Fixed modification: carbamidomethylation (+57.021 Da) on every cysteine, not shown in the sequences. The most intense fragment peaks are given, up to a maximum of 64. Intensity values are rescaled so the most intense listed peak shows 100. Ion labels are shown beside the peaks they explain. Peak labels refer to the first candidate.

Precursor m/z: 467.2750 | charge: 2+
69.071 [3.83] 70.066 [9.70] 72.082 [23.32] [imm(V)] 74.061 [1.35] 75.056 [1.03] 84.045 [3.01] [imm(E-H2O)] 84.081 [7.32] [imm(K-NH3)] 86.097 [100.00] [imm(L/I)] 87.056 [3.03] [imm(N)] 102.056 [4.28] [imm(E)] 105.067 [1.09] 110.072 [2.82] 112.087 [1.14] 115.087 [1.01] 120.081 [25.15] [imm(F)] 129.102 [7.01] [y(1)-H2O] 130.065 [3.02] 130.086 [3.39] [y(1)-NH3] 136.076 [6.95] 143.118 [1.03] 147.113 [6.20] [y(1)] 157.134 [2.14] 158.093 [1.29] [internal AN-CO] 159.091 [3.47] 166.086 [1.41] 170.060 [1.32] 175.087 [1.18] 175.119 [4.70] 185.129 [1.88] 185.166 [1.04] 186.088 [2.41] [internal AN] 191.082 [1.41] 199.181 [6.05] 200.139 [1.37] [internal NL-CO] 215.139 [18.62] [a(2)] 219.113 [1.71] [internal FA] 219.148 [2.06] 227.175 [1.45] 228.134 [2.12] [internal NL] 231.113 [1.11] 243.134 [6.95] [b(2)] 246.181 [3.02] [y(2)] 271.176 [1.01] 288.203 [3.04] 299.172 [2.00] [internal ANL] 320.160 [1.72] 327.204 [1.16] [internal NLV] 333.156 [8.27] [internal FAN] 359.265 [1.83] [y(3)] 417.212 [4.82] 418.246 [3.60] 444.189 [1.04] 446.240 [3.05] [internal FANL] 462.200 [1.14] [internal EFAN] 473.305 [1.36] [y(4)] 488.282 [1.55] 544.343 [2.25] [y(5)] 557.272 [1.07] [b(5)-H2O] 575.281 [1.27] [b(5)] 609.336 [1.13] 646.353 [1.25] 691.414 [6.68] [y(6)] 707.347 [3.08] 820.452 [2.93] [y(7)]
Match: IEFANLVK (confidence 0.99)
Modifications: none
Formula: C44H72N10O12
Explained intensity: 75%
Bonds covered: 7 of 7
Neutral mass: 932.535 Da

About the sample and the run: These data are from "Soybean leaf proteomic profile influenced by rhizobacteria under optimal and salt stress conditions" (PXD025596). The biological source of the sample is Glycine max. Conditions of this sample: material: leaf; setting: growth chamber, vermiculite; time: 28 days after planting. enzyme=trypsin. Source instrument: Q Exactive HF.